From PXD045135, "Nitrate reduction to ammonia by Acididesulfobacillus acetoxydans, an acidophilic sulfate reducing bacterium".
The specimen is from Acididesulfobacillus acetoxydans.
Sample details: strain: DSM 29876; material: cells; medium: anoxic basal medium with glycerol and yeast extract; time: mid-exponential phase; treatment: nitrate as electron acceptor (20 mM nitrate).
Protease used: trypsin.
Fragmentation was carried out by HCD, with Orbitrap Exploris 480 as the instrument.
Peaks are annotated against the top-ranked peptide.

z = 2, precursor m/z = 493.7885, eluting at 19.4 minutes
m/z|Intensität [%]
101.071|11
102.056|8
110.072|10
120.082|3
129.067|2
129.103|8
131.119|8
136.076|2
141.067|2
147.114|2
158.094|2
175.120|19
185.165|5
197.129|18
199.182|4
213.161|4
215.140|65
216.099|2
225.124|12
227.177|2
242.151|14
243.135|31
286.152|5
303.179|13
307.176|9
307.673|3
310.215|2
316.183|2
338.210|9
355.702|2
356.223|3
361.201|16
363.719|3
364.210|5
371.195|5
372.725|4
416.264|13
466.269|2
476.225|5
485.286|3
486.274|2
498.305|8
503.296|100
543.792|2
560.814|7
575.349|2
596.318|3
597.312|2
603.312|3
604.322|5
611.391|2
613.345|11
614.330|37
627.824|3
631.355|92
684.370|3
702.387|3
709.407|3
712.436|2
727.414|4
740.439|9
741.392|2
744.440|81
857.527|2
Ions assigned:
mz,ion
175.120,y1 +R
303.179,y2 +Q
416.264,y3 +L
503.296,y4 +S
631.355,y5 +Q
316.183,y5 2+
744.440,y6 +L
372.725,y6 2+
857.527,y7 +L
243.135,b2 +EL
356.223,b3 +L
158.094,y1-NH3
286.152,y2-NH3
485.286,y4-H2O
486.274,y4-NH3
613.345,y5-H2O
614.330,y5-NH3
307.176,y5-H2O 2+
727.414,y6-NH3
363.719,y6-H2O 2+
364.210,y6-NH3 2+
225.124,b2-H2O
338.210,b3-H2O
466.269,b4-H2O
102.056,a1
215.140,a2
199.182,internal-LL-CO
216.099,internal-QS
227.177,internal-LL
242.151,internal-LQ
101.071,immonium Q
Sequence: ELLQSLQR
Estimated confidence: firm, 99%
Could also be: none
Theoretical neutral mass: 985.5556 Da; Mass error: +6.9 ppm; Intensity explained: 78%; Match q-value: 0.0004